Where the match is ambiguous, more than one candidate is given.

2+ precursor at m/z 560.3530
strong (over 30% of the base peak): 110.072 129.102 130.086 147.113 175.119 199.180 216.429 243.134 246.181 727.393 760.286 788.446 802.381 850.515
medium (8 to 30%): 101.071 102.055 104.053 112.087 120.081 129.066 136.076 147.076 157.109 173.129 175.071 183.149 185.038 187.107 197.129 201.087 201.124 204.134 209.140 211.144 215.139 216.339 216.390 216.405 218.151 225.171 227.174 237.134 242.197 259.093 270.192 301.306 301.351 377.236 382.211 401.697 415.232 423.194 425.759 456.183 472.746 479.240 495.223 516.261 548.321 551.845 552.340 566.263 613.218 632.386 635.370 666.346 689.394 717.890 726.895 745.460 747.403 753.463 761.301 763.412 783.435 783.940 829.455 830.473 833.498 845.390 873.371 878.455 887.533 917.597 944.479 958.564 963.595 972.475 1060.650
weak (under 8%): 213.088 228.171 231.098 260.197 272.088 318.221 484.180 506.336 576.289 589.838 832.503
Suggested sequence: RLPPPAISLR
Chance of being right: 99%
Calculated mass: 1118.6924 Da
Precursor mass error: -0.9 ppm
Explained intensity: 17%
Bonds covered: 6 of 9
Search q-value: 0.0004
Protein match: SH3 and multiple ankyrin repeat domains protein 1 (Shank1, D3YZU1)
Position in protein: 776-785
Organism: Mus musculus
Peak annotations:
| m/z | ion |
|---|---|
| 112.087 | immonium R-NH3 |
| 157.109 | y1-H2O |
| 175.119 | y1 |
| 242.197 | a2 |
| 270.192 | b2 |
| 377.236 | y7++ |
| 425.759 | y8++ |
| 551.845 | prec-NH3++ |
| 632.386 | b6 |
| 753.463 | y7 |
| 832.503 | b8 |
| 833.498 | y8-NH3 |
| 850.515 | y8 |
| 963.595 | y9 |

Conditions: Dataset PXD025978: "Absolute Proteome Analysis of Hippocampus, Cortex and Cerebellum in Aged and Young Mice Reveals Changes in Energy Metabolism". The sample is from Mus musculus. Recorded for this sample: strain: C57BL/10J; extract: SDS lysate, MED FASP LysC and trypsin digest. Cleaved with trypsin. How were the spectra acquired? On Q Exactive HF, using HCD.